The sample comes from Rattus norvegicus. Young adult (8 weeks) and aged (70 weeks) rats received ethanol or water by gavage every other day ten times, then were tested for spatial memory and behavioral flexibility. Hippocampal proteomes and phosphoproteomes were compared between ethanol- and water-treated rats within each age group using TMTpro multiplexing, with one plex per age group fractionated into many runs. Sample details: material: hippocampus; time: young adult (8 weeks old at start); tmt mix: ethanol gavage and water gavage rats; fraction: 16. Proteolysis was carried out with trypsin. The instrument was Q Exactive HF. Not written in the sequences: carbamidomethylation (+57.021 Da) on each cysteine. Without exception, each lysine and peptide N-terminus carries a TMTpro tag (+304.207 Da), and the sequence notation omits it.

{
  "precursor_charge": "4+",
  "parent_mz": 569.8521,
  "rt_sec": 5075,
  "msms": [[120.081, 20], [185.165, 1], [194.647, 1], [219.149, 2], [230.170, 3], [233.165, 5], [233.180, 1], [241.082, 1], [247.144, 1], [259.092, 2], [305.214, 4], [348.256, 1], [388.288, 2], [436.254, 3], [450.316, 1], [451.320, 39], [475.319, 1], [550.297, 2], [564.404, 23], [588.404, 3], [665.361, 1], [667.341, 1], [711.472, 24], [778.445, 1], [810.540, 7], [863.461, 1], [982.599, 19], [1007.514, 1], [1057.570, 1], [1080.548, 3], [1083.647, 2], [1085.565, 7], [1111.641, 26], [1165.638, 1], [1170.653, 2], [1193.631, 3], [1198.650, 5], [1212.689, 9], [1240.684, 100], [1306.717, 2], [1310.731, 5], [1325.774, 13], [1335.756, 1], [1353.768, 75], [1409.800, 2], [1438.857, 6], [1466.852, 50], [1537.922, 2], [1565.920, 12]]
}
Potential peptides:
  MNKEEILVFIK	firm
Modifications: only the fixed ones
Molecular formula: C87[13C]21H181N17[15N]6O26S
Precursor mass error: -0.1 ppm
Cleavages seen: 10 of 10
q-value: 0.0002
Source protein: Geranylgeranyl transferase type-2 subunit beta (Rabggtb, Q08603)
Location: 66-76
Species: Rattus norvegicus
Precursor neutral mass: 2275.379 Da
Ion assignments:
F immonium: 120.081
int. VF-CO: 219.149
int. EE-H2O: 241.082
int. VF: 247.144
int. EE: 259.092
whole tag: 305.214
b1: 436.254
y1: 451.320
b2: 550.297
y2: 564.404
y3: 711.472
y4: 810.540
b3: 982.599
a4: 1083.647
b4: 1111.641
a5: 1212.689
b5: 1240.684
a6: 1325.774
b6-H2O: 1335.756
b6: 1353.768
a7: 1438.857
b7: 1466.852
a8: 1537.922
b8: 1565.920